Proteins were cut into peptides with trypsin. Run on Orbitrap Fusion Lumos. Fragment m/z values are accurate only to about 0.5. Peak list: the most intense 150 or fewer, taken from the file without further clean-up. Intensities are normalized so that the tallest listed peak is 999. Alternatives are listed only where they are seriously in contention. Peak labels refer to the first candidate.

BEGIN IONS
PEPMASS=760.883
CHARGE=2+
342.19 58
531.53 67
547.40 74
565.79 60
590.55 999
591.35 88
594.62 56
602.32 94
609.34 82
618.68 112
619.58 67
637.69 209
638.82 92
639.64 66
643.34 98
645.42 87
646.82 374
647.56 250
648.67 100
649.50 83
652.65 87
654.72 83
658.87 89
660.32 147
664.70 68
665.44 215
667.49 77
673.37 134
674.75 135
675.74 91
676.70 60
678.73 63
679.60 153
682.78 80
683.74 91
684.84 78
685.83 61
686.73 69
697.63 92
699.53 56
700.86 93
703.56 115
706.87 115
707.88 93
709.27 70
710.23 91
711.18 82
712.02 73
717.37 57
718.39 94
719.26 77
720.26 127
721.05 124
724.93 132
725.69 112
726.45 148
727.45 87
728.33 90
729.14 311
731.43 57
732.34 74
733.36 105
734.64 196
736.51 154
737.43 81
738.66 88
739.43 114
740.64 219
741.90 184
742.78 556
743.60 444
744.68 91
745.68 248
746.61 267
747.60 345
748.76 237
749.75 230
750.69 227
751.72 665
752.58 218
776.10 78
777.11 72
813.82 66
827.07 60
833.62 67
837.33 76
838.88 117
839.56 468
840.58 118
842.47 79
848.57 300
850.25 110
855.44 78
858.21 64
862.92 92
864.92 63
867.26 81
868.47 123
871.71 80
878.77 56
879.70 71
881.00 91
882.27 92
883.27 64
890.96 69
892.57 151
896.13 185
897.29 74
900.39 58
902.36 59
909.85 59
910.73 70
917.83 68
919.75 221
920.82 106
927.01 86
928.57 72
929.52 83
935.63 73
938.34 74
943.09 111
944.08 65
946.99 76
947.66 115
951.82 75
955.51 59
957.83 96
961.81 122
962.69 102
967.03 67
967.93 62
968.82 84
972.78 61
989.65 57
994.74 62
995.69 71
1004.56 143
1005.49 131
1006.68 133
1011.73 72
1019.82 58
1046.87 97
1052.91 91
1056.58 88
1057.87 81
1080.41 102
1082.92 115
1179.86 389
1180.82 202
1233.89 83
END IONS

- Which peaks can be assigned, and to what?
  y10 2+ 590.55
p-H2O 2+ 751.72
y10 1179.86
y11 2+ 646.82
y6 747.60
y7 848.57
y8 919.75
y10 13C 1180.82
y9 1082.92
y8 13C 920.82
b11 1233.89
y4 531.53
b9-H2O 972.78

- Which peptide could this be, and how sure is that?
  IDLPYATSEQDLR
How sure: 99%

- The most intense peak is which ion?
  The peak at m/z 590.55 is assigned to y10 2+, which represents the last 10 residues (PYATSEQDLR), charge 2+.

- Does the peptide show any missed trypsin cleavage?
  Zero missed sites.

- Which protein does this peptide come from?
  Sar1, ras family GTPase (Sar1b-2, D8RTX3), residues 131 to 143.